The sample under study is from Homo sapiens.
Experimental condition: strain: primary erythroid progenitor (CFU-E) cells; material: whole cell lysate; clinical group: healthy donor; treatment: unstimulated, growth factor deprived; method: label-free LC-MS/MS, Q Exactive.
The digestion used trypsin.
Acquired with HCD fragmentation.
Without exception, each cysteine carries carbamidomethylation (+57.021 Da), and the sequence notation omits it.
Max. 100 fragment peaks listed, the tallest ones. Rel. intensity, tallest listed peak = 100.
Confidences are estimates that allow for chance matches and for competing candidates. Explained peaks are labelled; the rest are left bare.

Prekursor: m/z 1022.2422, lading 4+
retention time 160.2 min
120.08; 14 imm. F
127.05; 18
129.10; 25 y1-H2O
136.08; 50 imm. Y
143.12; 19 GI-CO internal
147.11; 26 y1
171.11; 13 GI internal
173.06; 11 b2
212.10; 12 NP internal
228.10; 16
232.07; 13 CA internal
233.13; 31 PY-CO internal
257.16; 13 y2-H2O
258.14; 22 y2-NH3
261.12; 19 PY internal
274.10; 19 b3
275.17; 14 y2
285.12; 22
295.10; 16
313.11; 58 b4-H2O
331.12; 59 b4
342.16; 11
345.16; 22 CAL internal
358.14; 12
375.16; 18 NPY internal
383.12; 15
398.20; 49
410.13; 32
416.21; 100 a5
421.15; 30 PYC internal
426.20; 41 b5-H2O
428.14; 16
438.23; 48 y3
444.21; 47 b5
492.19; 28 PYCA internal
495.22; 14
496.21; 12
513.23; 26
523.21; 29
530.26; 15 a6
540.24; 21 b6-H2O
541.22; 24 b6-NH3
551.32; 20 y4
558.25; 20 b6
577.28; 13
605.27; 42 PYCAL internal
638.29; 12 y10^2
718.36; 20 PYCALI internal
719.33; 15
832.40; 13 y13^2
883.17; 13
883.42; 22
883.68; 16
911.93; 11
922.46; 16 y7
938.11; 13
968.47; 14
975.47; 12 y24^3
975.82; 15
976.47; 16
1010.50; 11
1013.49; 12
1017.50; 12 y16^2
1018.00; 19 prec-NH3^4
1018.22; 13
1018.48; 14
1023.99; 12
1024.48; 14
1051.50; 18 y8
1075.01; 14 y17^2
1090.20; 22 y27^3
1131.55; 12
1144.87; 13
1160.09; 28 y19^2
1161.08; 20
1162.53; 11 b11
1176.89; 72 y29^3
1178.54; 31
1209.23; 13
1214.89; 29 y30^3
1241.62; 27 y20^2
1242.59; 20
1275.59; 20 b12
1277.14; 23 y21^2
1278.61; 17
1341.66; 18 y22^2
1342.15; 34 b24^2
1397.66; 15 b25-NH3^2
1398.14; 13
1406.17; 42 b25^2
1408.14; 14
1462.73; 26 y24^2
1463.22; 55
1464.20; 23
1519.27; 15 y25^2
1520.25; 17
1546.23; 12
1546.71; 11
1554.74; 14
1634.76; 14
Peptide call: N(+0.98)GTGINPYCALIEEAYGLDKIEFLQSHENQEIYQK
P(correct): 0.99
Modified residues: deamidation on N1
Formula: C181H273N45O61S
Order not fixed by the main ion series: N1-G2, P7-Y8, C9-A10, G17-L18, K20-E22, F23-L24, S26-H27, N29-E31